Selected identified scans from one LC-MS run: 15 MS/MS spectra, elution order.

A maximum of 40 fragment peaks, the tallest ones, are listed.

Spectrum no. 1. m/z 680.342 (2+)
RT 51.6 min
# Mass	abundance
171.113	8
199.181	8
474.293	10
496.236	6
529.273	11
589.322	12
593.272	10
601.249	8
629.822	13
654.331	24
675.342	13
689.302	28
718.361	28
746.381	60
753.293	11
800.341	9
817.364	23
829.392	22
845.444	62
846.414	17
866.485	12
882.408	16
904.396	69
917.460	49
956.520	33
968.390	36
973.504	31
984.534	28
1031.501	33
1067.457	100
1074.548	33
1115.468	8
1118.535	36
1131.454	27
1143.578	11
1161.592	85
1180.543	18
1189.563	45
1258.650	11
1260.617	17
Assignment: VAASNAQEDLDVK
Est. probability: 0.99
Elemental formula: C56H94N16O23; Protein match: DnaK family domain containing protein (BN1205_012935, A0A125YRM9); Position in protein: 644-656
Peaks accounted for: b2+ (171.113); y4+ (474.293); y5+ (589.322); y6+ (718.361); y7-NH3+ (829.392); y7+ (846.414); y8+ (917.460); y9+ (1031.501); y10+ (1118.535); y11+ (1189.563); y12+ (1260.617)

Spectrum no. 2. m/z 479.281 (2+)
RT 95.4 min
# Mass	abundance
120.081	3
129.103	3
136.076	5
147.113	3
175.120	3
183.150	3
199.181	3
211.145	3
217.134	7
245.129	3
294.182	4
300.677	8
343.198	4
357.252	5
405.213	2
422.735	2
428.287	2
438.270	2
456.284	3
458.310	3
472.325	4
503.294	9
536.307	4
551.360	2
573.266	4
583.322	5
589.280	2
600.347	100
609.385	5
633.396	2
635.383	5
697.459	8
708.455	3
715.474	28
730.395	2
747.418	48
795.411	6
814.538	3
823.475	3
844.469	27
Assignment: LPFPQSLR
Est. probability: 0.99
Elemental formula: C45H72N12O11
Peaks accounted for: immonium F (120.081); y1+ (175.120); a2+ (183.150); b2+ (211.145); int. PF-CO (217.134); int. PF (245.129); y5++ (300.677); y7++ (422.735); y4+ (503.294); b5+ (583.322); y5+ (600.347); y6-NH3+ (730.395); y6+ (747.418); y7+ (844.469)

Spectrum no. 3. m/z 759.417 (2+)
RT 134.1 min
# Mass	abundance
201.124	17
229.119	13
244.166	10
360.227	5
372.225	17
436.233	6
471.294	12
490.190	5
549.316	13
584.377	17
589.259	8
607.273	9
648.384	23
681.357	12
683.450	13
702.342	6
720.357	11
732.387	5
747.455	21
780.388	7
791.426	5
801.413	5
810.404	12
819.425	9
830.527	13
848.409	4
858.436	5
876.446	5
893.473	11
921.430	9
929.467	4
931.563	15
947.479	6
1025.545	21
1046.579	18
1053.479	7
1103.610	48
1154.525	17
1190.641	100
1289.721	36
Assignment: EVVSGDTFVLVGAPK
Est. probability: 0.99
Elemental formula: C69H112N16O22; Protein match: Nuclease and tudor domain-containing protein (BN1205_035920, B9PNS2); Position in protein: 10-24
Peaks accounted for: a2+ (201.124); b2+ (229.119); y2+ (244.166); y4+ (372.225); y5+ (471.294); y6+ (584.377); y7+ (683.450); y9+ (931.563); y10+ (1046.579); y11+ (1103.610); y12+ (1190.641); y13+ (1289.721)
Probable second peptide in the scan: GAHGIIVVYDVTDQESYANVK [z=3] - y3+ (360.227); b5+ (436.233); b6+ (549.316); b7+ (648.384); y6+ (681.357); b8+ (747.455); y7+ (810.404); b10+ (1025.545)

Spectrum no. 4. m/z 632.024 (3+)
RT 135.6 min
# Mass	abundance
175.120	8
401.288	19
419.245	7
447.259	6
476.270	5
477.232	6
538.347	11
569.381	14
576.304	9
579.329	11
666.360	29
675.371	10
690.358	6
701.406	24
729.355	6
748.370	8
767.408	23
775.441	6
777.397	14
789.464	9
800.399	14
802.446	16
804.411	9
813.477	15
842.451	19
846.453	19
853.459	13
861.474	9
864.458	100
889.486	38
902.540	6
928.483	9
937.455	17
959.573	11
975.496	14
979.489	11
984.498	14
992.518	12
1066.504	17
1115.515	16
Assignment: LPLAGHVTLQPTSSAFVR
Est. probability: 0.90
Elemental formula: C86H140N24O24
Peaks accounted for: y1+ (175.120); y5+ (579.329); y6+ (666.360); y7+ (767.408); b8+ (789.464); y8-H2O+ (846.453); y8+ (864.458); b9+ (902.540); y9-NH3+ (975.496); y9+ (992.518)

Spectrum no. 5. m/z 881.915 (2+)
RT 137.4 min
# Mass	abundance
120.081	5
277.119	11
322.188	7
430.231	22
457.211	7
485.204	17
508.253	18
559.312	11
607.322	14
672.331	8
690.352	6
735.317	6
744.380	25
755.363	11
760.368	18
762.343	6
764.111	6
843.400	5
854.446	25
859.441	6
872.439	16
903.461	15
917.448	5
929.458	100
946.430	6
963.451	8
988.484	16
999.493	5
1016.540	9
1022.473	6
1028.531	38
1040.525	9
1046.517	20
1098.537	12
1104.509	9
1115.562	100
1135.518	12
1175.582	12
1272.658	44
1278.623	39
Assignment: [Gln->pyro-Glu]-QPFEYSVGQHVGEFR
Est. probability: 0.99
Elemental formula: C81H111N21O24
Peaks accounted for: immonium F (120.081); int. FE (277.119); y2+ (322.188); a4+ (457.211); b4+ (485.204); y4+ (508.253); y5+ (607.322); y6+ (744.380); y7+ (872.439); y8+ (929.458); y9+ (1028.531); y10-NH3+ (1098.537); y10+ (1115.562); y11+ (1278.623)

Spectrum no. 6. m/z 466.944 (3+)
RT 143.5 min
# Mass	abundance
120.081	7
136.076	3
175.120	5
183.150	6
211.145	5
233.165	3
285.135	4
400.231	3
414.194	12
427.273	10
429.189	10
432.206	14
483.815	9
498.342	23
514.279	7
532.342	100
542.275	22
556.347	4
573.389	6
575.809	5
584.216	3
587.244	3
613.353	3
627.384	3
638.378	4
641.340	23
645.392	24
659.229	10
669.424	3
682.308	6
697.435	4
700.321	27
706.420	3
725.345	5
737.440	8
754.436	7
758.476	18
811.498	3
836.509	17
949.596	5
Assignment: HGAYIVLLGQSIK
Est. probability: 0.90
Elemental formula: C65H107N17O17; Protein match: PCI domain-containing protein (BN1205_049050, A0A125YMP6); Position in protein: 221-233
Peaks accounted for: immonium Y (136.076); b4+ (429.189); a5+ (514.279); b5+ (542.275); y6-H2O+ (627.384); b6+ (641.340); y6+ (645.392); b7+ (754.436); y7+ (758.476)

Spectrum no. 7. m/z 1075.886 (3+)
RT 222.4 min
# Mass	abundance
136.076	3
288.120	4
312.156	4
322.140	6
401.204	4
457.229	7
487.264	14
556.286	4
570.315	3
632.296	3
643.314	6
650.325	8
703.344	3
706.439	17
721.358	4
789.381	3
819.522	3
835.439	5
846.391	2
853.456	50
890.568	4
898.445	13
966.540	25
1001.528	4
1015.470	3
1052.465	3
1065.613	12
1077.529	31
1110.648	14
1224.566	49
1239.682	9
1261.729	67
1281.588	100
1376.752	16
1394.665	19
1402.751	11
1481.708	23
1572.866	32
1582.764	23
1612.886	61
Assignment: TGYVTQASGPALSFEGSPVDPVVLPLSHGTNK
Est. probability: 0.90
Elemental formula: C144H225N37O47; Protein match: Putative transmembrane protein (BN1205_003750, B6KH38); Position in protein: 244-275
Peaks accounted for: immonium Y (136.076); int. PVD (312.156); b3+ (322.140); y5+ (556.286); b6-H2O+ (632.296); y6+ (643.314); b6+ (650.325); b7-H2O+ (703.344); b7+ (721.358); y8-H2O+ (835.439); y8+ (853.456); y9+ (966.540); b11-H2O+ (1015.470); y10+ (1065.613); y12+ (1261.729); y13+ (1376.752); y15+ (1572.866)
Probable second peptide in the scan: DIIDLTSLGPNDTFYPASGR [z=2] - b4+ (457.229); y5+ (487.264); b5+ (570.315); y8+ (898.445); y11+ (1224.566); y12+ (1281.588); y14+ (1481.708); y15+ (1582.764)

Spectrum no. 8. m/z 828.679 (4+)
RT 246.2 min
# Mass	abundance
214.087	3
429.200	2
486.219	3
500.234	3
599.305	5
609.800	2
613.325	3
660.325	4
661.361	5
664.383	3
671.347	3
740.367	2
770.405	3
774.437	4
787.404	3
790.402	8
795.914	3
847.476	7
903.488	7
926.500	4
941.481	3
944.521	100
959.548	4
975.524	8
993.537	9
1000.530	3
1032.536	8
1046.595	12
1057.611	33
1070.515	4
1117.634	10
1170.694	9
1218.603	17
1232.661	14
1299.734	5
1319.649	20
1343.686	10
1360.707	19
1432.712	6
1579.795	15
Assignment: TAIQIHISEPPGDM[Oxidation]LIFLTGEEEIEQTKR
Est. probability: 0.90
Elemental formula: C145H235N37O49S; Protein match: RNA helicase (BN1205_022010, B6KK38); Position in protein: 322-350
Peaks accounted for: int. EIEQ (500.234); y10++ (609.800); y11++ (660.325); y5+ (661.361); b6+ (664.383); b13-H2O++ (671.347); y6+ (774.437); y13++ (790.402); b8-NH3+ (847.476); y7+ (903.488); b9-H2O+ (975.524); b9+ (993.537); y8+ (1032.536); y10+ (1218.603); y11+ (1319.649); y12+ (1432.712); y13+ (1579.795)
Probable second peptide in the scan: AVADEILPPSFLLDR [z=2] - b5+ (486.219); b6+ (599.305); y8+ (944.521); y10+ (1170.694); y11+ (1299.734)

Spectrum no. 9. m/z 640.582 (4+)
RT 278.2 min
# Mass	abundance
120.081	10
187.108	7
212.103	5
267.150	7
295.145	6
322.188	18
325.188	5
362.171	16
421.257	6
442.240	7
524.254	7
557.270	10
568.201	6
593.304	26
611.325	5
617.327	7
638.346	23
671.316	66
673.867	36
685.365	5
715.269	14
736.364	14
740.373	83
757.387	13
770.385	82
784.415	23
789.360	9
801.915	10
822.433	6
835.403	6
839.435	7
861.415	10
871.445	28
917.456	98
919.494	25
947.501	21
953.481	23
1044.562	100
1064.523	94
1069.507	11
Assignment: LDKLHIEESPLAMENVFGDFVR
Est. probability: 0.90
Elemental formula: C115H179N29O35S; Protein match: Brix domain-containing protein (BN1205_052570, B9QHC0); Position in protein: 472-493
Peaks accounted for: immonium F (120.081); y6-NH3++ (362.171); y3+ (421.257); y5+ (593.304); b11++ (638.346); b12++ (673.867); y6+ (740.373); y7+ (839.435); y8+ (953.481); y9-H2O+ (1064.523)

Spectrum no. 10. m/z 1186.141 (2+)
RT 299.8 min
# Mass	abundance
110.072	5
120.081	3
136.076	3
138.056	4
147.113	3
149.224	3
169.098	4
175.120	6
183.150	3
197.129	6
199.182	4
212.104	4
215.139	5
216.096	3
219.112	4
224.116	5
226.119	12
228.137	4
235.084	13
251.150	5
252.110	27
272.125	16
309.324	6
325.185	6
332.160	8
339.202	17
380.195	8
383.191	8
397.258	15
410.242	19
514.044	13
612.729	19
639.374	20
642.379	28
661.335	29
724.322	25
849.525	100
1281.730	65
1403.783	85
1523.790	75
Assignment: NHPQLAYLVEEDIPILEHLK
Est. probability: 0.90
Elemental formula: C109H171N27O32; Protein match: Nucleosome assembly domain-containing protein (BN1205_082390, B9PTY1); Position in protein: 104-123
Peaks accounted for: immonium H (110.072); immonium Y (136.076); y1+ (147.113); a2+ (224.116); b2-NH3+ (235.084); b2+ (252.110); int. PQL (339.202); int. LEH (380.195); y3+ (397.258); int. PQLA (410.242); y5+ (639.374); b6+ (661.335); y7+ (849.525)

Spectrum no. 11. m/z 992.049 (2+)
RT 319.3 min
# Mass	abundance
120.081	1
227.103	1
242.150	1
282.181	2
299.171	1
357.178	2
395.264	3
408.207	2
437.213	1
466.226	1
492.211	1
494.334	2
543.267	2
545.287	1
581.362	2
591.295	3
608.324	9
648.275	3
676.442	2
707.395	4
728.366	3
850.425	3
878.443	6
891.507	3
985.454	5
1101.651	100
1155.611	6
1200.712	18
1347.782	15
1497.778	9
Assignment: VSSTGGFFVPLALVSLSSSK
Est. probability: 0.90
Elemental formula: C91H147N21O28
Peaks accounted for: immonium F (120.081); int. PLA (282.181); b4-H2O+ (357.178); int. PLAL (395.264); y4+ (408.207); int. PLALV (494.334); int. PLALVS (581.362); y6-NH3+ (591.295); y6+ (608.324); y7+ (707.395); y9+ (891.507); y11+ (1101.651); y12+ (1200.712); y13+ (1347.782)

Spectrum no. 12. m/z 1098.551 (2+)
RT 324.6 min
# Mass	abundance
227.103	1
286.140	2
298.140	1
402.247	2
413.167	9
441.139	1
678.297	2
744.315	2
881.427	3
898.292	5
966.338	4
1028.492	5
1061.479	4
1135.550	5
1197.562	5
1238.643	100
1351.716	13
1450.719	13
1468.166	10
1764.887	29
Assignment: LDGFPEADIPLFQFSC[Carbamidomethyl]IAR
Est. probability: 0.90
Elemental formula: C101H150N24O29S; Protein match: Synaptobrevin protein (TGRH88_061980, A0A7J6JVR2); Position in protein: 27-45
Peaks accounted for: int. PE (227.103); b3+ (286.140); int. PEA (298.140); int. PEAD (413.167); y7+ (881.427); y8+ (1028.492); y10+ (1238.643); y11+ (1351.716)

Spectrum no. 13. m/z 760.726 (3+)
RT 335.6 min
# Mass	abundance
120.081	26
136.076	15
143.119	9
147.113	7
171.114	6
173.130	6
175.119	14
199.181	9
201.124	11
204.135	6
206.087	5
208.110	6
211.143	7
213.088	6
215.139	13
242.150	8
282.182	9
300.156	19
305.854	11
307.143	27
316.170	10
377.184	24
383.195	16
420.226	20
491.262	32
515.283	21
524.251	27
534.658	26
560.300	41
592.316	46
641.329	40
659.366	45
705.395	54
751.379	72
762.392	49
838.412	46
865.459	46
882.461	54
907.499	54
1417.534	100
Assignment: QPPAFLDLFTETSQLTALC[Carbamidomethyl]K
Est. probability: 0.90
Elemental formula: C103H162N24O32S
Peaks accounted for: immonium F (120.081); y1+ (147.113); b2-H2O+ (208.110); int. LT (215.139); int. QL (242.150); y2+ (307.143); b4-NH3+ (377.184); y3+ (420.226); y4+ (491.262); b5-NH3+ (524.251); y5+ (592.316); int. PPAFLD (641.329); y6+ (705.395); b7-H2O+ (751.379); b8+ (882.461)

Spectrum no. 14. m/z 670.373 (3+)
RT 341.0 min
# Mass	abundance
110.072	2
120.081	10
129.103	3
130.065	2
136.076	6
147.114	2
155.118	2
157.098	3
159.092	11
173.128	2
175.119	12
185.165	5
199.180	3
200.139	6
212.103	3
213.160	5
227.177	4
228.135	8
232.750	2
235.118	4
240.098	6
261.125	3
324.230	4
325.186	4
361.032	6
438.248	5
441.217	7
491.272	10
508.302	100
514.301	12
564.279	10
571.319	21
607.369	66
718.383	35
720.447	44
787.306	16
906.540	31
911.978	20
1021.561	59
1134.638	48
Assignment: QQLQTYILDWLVPHVR
Est. probability: 0.90
Elemental formula: C94H145N25O24; Protein match: RNA pseudouridine synthase domain containing protein (BN1205_108140, B9QMH6); Position in protein: 3518-3533
Peaks accounted for: immonium H (110.072); immonium Y (136.076); immonium W (159.092); y1+ (175.119); int. LV-CO (185.165); int. IL-CO (199.180); int. LV (213.160); int. IL (227.177); int. PH (235.118); b2-NH3+ (240.098); y4-NH3+ (491.272); y4+ (508.302); y5+ (607.369); y6+ (720.447); y7+ (906.540); y8+ (1021.561); y9+ (1134.638)

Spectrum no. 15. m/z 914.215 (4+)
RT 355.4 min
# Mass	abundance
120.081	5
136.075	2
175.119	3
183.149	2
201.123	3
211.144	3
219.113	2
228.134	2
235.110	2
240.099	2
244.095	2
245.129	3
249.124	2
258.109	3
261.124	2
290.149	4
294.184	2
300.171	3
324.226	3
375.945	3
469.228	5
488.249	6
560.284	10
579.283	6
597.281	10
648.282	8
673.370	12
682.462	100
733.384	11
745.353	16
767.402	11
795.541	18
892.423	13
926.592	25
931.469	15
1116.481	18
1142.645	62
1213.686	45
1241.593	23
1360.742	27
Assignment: FAAAQAIGQM[Oxidation]SLDQTPYVQEQFASEMLPLLIAR
Est. probability: 0.90
Elemental formula: C163H257N41O50S2; Protein match: HEAT repeat-containing protein (BN1205_026320, B6KJ39); Position in protein: 505-537
Peaks accounted for: immonium F (120.081); immonium Y (136.075); y1+ (175.119); int. LP-CO (183.149); int. SL (201.123); int. LP (211.144); b2+ (219.113); int. VQ (228.134); int. QE-H2O (240.099); int. QE (258.109); int. PY (261.124); b3+ (290.149); int. LPL (324.226); int. PYVQ (488.249); b6+ (560.284); b7+ (673.370); y6+ (682.462); int. PYVQEQ (745.353); y7+ (795.541); y8+ (926.592); y10+ (1142.645); y11+ (1213.686); y12+ (1360.742)

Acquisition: Species in the dataset: Homo sapiens and Toxoplasma gondii RH. Recorded for this sample: strain: RH AP2XII-1 mAID / AP2XI-2 mAID; material: infected human foreskin fibroblast cells; genotype: AP2XII-1 and AP2XI-2 conditional double knockdown (auxin-inducible degron); treatment: indole-3-acetic acid (AP2 depletion); time: 48 h; medium: DMEM with 10% fetal bovine serum. Protein digestion was performed with trypsin. The instrument was Q Exactive HF.